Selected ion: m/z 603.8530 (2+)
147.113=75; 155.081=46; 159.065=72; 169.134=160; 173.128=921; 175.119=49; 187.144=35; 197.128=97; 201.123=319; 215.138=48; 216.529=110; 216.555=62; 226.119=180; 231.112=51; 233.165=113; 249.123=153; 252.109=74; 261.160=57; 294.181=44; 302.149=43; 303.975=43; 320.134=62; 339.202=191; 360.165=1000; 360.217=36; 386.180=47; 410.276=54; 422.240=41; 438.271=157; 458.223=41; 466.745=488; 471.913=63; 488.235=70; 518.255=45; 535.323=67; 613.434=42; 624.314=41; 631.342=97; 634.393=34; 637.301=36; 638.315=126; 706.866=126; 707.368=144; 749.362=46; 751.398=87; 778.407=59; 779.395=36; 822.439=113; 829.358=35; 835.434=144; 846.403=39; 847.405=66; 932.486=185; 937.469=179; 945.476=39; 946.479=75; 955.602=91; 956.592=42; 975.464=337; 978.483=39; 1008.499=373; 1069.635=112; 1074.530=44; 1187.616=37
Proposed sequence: HNNLDLVIIR [0.90]
Modifications: none; Calculated monoisotopic mass: 1205.6881 Da; Intensity explained: 5%; Cleavages seen: 4 of 9; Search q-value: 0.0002; Stretches of unproven order: N3-D5, L6-I9
Marked peaks: 175.119 is y1; 252.109 is b2; 535.323 is y9^2+; 613.434 is y5; 955.602 is y8; 1069.635 is y9
Further peaks fit a co-eluting peptide: EFPGFLENQK (2+), giving 147.113 is y1; 518.255 is y4; 631.342 is y5; 778.407 is y6; 835.434 is y7; 932.486 is y8

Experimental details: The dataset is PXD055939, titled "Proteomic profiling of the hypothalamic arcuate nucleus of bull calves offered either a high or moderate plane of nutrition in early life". This sample is of Bos taurus origin. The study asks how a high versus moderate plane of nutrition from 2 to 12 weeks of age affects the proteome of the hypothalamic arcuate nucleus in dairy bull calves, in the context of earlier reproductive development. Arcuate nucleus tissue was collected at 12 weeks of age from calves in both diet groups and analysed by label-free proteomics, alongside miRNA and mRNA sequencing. Recorded for this sample: material: hypothalamic arcuate nucleus. The protease used was trypsin. Instrument: Q Exactive HF; fragmentation: HCD.